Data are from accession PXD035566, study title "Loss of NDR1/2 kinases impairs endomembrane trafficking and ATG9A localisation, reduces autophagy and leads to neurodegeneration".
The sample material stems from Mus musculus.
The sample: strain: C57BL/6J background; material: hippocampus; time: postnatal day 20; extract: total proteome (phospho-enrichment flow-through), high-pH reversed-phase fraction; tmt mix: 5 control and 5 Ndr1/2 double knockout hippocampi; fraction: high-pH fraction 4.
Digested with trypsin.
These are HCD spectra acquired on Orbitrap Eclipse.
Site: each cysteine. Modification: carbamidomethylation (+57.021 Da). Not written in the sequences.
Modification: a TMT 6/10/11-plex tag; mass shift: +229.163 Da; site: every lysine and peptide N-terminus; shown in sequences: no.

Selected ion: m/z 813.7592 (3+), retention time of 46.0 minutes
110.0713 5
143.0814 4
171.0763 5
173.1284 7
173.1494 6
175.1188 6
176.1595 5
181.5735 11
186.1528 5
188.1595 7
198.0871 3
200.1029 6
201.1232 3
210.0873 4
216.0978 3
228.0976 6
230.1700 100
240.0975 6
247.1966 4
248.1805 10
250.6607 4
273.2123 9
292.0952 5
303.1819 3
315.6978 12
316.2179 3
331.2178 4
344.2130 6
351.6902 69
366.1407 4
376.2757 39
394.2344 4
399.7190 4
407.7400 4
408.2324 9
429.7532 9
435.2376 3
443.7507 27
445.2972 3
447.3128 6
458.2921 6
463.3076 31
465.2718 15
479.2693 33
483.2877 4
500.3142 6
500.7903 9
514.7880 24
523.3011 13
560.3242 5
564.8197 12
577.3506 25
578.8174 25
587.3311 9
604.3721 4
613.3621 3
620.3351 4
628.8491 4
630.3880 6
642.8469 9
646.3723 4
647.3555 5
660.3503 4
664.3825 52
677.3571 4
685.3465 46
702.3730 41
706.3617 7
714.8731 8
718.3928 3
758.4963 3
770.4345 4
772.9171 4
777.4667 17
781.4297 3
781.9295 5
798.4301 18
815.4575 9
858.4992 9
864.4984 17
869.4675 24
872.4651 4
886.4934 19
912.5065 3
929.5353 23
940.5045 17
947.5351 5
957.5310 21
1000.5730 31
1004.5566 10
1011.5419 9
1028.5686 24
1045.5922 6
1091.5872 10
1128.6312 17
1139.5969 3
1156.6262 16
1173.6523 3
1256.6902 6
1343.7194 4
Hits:
1. NRSDIAAAQQSGM(+15.99)SLSNSK: near certain, 99%
Formula: C93[13C]8H173N29[15N]2O36S
Intensity explained: 75%
Cleavages seen: 16 of 18
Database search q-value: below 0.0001
Organism: Mus musculus
Precursor neutral mass: 2438.256 Da
Residues the ladder does not order: S3-D4, S11-G12
Ion assignments: y1 (376.2757), y2 (463.3076), y3 (577.3506), y4 (664.3825), y5 (777.4667), y6 (864.4984), y7 (1011.5419), y11²⁺ (706.3617), b1 (344.2130), b2 (500.3142), b2²⁺ (250.6607), b4 (702.3730), b4²⁺ (351.6902), b5 (815.4575), b5²⁺ (408.2324), b6 (886.4934), b6²⁺ (443.7507), b7 (957.5310), b7²⁺ (479.2693), b8 (1028.5686), b8²⁺ (514.7880), b9 (1156.6262), b9²⁺ (578.8174), b10²⁺ (642.8469), b12²⁺ (714.8731), y2-H2O (445.2972), y3-NH3 (560.3242), y4-H2O (646.3723), y4-NH3 (647.3555), y7-CH4SO (947.5351), y8-CH4SO (1004.5566), y9-CH4SO (1091.5872), b2-NH3 (483.2877), b4-NH3 (685.3465), b5-NH3 (798.4301), b5-NH3²⁺ (399.7190), b6-NH3²⁺ (435.2376), b7-NH3 (940.5045), b9-NH3 (1139.5969), b11-H2O²⁺ (677.3571), a1 (316.2179), a6 (858.4992), a7 (929.5353), a8 (1000.5730), a9 (1128.6312), int. AA (143.0814), int. SL-CO (173.1284), int. QS-H2O (198.0871), int. AQ (200.1029), int. SL (201.1232), int. QS (216.0978), int. SGM(+15.99) (292.0952), intact tag (230.1700)